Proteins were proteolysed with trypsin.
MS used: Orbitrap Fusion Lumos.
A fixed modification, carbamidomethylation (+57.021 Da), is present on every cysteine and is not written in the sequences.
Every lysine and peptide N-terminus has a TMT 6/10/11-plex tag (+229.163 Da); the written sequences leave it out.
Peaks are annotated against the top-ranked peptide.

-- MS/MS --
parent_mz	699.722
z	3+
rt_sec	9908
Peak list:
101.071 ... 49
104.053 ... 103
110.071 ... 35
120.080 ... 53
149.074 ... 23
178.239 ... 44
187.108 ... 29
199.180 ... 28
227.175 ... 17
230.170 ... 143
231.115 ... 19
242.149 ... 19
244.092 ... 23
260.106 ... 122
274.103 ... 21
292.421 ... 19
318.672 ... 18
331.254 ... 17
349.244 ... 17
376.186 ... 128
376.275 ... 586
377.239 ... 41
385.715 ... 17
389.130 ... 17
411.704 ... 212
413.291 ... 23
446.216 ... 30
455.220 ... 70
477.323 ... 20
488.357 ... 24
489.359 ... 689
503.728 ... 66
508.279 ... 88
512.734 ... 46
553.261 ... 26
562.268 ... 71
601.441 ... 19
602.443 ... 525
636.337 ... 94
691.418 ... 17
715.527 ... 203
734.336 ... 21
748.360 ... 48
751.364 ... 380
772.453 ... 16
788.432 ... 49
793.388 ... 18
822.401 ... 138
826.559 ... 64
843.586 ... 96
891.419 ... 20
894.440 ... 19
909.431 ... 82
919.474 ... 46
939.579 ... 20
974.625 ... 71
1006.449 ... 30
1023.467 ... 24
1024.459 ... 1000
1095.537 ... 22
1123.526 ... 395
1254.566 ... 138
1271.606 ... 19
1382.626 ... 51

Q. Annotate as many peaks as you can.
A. 376.28 -> y1; 489.36 -> y2; 602.44 -> y3; 715.53 -> y4; 843.59 -> y5; 974.63 -> y6; 377.24 -> b1; 508.28 -> b2; 636.34 -> b3; 751.36 -> b4; 822.40 -> b5; 909.43 -> b6; 1024.46 -> b7; 1123.53 -> b8; 1254.57 -> b9; 1382.63 -> b10; 826.56 -> y5-NH3; 734.34 -> b4-NH3; 891.42 -> b6-H2O; 1006.45 -> b7-H2O; 349.24 -> a1; 1095.54 -> a8; 199.18 -> LL-CO internal; 227.18 -> LL internal; 231.12 -> VM internal; 242.15 -> QL internal; 244.09 -> QD internal; 260.11 -> MQ internal; 274.10 -> DAS internal; 389.13 -> DASD internal; 101.07 -> imm. Q; 104.05 -> imm. M; 120.08 -> imm. F; 230.17 -> tag ion

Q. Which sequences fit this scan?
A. FMQDASDVMQLLLK (confidence 99%)